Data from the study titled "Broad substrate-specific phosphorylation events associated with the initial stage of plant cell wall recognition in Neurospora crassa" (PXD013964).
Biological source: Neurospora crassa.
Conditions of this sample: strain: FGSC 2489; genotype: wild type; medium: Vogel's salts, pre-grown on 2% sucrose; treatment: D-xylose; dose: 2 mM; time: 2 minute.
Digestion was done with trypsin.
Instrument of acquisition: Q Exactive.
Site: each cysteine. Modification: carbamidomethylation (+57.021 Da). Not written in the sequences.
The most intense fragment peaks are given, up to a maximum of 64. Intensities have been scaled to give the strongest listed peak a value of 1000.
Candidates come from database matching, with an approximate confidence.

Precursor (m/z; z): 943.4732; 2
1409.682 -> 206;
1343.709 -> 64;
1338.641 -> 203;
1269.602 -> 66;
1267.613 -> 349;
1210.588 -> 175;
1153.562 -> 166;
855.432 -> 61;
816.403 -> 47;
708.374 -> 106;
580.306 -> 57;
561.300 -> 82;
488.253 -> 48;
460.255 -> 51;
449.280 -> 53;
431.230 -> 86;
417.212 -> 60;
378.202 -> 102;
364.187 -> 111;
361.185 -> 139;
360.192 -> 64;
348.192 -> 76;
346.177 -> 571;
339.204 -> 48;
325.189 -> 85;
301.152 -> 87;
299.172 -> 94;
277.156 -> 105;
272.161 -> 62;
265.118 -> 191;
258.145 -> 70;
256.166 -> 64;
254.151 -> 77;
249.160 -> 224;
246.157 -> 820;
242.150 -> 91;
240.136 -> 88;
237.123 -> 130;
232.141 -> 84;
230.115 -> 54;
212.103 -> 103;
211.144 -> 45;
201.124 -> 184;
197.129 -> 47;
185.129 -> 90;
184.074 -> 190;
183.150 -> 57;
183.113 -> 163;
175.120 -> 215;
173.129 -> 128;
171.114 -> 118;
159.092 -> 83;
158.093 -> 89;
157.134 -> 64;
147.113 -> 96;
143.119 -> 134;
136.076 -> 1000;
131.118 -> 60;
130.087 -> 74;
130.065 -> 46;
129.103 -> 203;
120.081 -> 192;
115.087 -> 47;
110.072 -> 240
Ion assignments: {"175.120": "y1", "246.157": "y2", "361.185": "y3", "460.255": "y4", "561.300": "y5", "708.374": "y6", "855.432": "y7", "1153.562": "y10", "1210.588": "y11", "1267.613": "y12", "1338.641": "y13", "1409.682": "y14", "201.124": "b2", "364.187": "b3", "158.093": "y1-NH3", "183.113": "b2-H2O", "346.177": "b3-H2O", "173.129": "a2", "157.134": "IA-CO internal", "185.129": "IA internal", "212.103": "PN internal", "237.123": "TY-CO internal", "249.160": "YI-CO internal", "256.166": "IAA internal", "265.118": "TY internal", "277.156": "YI internal", "348.192": "YIA internal", "360.192": "TYI-H2O internal", "378.202": "TYI internal", "120.081": "Imm-F", "136.076": "Imm-Y"}
Best candidate: VTYIAAGGPNSFFTVDAR
Confidence: 0.99
PTMs: none | Calculated mass: 1884.9370 Da | Cleavages seen: 14 of 17 | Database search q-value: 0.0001